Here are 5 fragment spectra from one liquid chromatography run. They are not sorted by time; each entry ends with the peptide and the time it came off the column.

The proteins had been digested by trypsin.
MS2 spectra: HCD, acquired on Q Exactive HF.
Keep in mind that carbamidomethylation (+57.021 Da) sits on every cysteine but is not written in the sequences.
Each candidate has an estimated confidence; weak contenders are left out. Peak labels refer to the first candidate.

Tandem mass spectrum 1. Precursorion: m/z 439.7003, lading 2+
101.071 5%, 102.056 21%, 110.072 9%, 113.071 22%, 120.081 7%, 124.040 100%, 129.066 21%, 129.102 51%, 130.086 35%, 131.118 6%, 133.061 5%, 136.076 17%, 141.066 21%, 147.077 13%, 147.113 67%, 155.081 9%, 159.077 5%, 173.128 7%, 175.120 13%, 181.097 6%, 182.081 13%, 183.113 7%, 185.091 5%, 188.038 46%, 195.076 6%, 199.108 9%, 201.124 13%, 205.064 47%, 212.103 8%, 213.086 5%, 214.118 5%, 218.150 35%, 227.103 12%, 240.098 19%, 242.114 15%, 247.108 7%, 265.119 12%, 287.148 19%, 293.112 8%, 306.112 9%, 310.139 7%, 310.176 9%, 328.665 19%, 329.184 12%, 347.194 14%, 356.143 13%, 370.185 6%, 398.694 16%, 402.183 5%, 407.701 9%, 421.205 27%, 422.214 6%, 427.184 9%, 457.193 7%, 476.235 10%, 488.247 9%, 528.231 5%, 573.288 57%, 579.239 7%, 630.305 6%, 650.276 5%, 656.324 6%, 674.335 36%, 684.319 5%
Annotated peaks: y1 +K 147.113; y2 +A 218.150; y3 +E 347.194; y4 +E 476.235; y5 +P 573.288; y5^2 287.148; y6 +T 674.335; b2 +GM[Oxidation] 205.064; b3 +T 306.112; y1-H2O 129.102; y1-NH3 130.086; y2-NH3 201.124; y3-H2O 329.184; y6-H2O 656.324; y6-H2O^2 328.665; y7-H2O^2 402.183; b2-CH4SO 141.066; b3-CH4SO 242.114; precursor-CH4SO^2 407.701; PEE internal 356.143; PEEA internal 427.184; TPEE internal 457.193; imm. E 102.056
First choice: GM[Oxidation]TPEEAK (high)
Eluted at 10.2 min

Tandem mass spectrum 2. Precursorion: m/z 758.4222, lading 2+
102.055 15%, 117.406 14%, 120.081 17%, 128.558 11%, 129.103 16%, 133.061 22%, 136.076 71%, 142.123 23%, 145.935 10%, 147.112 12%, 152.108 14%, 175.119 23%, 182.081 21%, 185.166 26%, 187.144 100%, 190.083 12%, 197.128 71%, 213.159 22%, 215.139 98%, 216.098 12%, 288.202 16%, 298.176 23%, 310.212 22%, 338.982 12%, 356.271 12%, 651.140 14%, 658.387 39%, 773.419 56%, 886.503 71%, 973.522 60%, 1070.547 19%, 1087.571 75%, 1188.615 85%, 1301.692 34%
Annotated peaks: y1 +R 175.119; y2 +I 288.202; y5 +EQL 658.387; y6 +D 773.419; y7 +L 886.503; y8 +S 973.522; y9 +N 1087.571; y10 +T 1188.615; y11 +L 1301.692; b2 +IT 215.139; y9-NH3 1070.547; b2-H2O 197.128; b3-H2O 310.212; a2 187.144; TN internal 216.098; imm. E 102.055
First choice: ITLTNSLDEQLIR (high)
Eluted at 43.8 min

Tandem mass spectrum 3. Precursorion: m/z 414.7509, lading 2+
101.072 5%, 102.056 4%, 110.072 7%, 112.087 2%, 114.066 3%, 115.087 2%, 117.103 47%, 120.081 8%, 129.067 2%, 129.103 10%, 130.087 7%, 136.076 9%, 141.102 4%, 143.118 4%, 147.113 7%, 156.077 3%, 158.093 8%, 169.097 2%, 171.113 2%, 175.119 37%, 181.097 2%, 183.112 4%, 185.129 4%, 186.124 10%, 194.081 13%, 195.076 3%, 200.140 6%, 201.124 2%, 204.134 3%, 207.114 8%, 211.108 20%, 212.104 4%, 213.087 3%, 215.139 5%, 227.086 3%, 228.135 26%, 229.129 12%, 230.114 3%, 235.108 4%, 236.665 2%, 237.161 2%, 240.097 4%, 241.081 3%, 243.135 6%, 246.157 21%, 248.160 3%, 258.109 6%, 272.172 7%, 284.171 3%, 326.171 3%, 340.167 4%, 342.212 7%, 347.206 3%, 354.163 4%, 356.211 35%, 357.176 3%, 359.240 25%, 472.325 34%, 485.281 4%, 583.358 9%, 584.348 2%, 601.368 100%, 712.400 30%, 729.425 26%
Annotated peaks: y1 +R 175.119; y2 +A 246.157; y3 +L 359.240; y4 +I 472.325; y4^2 236.665; y5 +E 601.368; y6 +Q 729.425; b2 +VQ 228.135; b3 +E 357.176; y1-NH3 158.093; y2-NH3 229.129; y3-NH3 342.212; y5-H2O 583.358; y6-NH3 712.400; y6-H2O^2 356.211; b2-NH3 211.108; a2 200.140; LA internal 185.129; EI-CO internal 215.139; QE-CO internal 230.114; QE-H2O internal 240.097; EI internal 243.135; QE internal 258.109; imm. Q 101.072; imm. E 102.056; imm. R-NH3 112.087
First choice: VQEILAR (high)
Eluted at 18.8 min

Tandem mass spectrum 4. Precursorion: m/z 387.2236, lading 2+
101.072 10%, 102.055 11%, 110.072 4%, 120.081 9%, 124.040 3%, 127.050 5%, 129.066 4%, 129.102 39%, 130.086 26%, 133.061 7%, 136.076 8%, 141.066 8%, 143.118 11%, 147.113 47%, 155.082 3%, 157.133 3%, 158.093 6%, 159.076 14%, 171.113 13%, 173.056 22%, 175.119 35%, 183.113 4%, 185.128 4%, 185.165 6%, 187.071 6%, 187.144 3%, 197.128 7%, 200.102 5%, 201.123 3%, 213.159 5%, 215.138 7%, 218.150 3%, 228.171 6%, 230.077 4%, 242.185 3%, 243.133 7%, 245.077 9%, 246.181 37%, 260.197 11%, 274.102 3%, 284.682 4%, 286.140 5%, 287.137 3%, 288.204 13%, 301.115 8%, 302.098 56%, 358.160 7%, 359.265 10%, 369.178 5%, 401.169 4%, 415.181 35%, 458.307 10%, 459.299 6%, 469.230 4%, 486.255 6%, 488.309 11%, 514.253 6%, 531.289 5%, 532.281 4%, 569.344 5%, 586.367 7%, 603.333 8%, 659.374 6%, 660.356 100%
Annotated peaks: y1 +K 147.113; y2 +V 246.181; y3 +I 359.265; y4 +E 488.309; y5 +D 603.333; y6 +G 660.356; b2 +IG 171.113; b3 +D 286.140; b4 +E 415.181; y1-H2O 129.102; y1-NH3 130.086; y2-H2O 228.171; a2 143.118; GD internal 173.056; IV-CO internal 185.165; IV internal 213.159; EI-CO internal 215.138; EI internal 243.133; DE internal 245.077; GDE internal 302.098; DEI internal 358.160; imm. E 102.055
First choice: IGDEIVK (high)
Eluted at 17.4 min

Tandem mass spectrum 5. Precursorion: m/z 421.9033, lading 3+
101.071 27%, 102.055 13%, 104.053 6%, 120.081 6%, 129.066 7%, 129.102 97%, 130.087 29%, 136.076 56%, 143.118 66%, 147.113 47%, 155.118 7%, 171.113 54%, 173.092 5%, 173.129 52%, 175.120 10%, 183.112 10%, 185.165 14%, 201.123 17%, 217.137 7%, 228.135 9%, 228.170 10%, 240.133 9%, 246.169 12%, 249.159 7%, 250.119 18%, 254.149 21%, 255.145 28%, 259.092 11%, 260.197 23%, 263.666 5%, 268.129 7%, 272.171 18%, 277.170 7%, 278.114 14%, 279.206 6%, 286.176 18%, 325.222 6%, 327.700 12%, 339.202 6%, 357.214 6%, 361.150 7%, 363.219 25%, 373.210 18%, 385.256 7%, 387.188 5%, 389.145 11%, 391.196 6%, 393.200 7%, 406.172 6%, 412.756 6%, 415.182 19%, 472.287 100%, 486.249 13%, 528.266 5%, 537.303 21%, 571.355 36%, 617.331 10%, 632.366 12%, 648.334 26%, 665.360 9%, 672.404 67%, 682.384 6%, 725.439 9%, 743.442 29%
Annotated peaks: y1 +K 147.113; y2 +I 260.197; y4 +NY 537.303; y5 +Q 665.360; b2 +VK 228.170; b3 +E 357.214; b4 +E 486.249; y1-H2O 129.102; y1-NH3 130.087; y5-NH3 648.334; b3-H2O 339.202; imm. Q 101.071; imm. E 102.055; imm. Y 136.076
First choice: VKEEIQNYIK (high)
Eluted at 25.3 min